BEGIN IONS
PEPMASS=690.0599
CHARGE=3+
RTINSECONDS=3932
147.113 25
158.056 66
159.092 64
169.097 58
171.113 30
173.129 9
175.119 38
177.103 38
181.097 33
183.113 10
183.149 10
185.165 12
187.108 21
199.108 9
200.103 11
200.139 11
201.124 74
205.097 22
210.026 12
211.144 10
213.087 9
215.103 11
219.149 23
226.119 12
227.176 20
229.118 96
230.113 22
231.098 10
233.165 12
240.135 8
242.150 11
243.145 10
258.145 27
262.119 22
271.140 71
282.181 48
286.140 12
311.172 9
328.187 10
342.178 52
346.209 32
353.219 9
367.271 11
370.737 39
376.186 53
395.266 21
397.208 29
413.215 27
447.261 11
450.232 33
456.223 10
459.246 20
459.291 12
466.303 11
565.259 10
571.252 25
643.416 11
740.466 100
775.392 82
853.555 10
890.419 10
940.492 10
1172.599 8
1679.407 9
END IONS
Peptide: VEFVPTAWDGIIPALLAQK - 0.90
Chemical formula: C99H154N22O26
Theoretical neutral mass: 2067.1405 Da
Share of listed intensity explained: 41%
Backbone bonds with an ion: 8 of 18
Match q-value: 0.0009
Stretches of unproven order: V1-E2, V4-I11, A14-L15, A17-Q18
Explained peaks: y7 at 740.466, b2 at 229.118, a2 at 201.124, W immonium at 159.092, b3 at 376.186, internal IPA at 282.181, y7(2+) at 370.737, y3 at 346.209, y2-17 at 258.145, internal PTAWD at 571.252, y1 at 147.113, internal IIPA at 395.266, y4 at 459.291, internal DGI at 286.140, internal PALLA at 466.303, y6 at 643.416, internal PTAW at 456.223, y8 at 853.555

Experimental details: The sample was taken from Vibrio anguillarum. Proteolysis: trypsin. The spectra come from Q Exactive, and fragmentation was by HCD.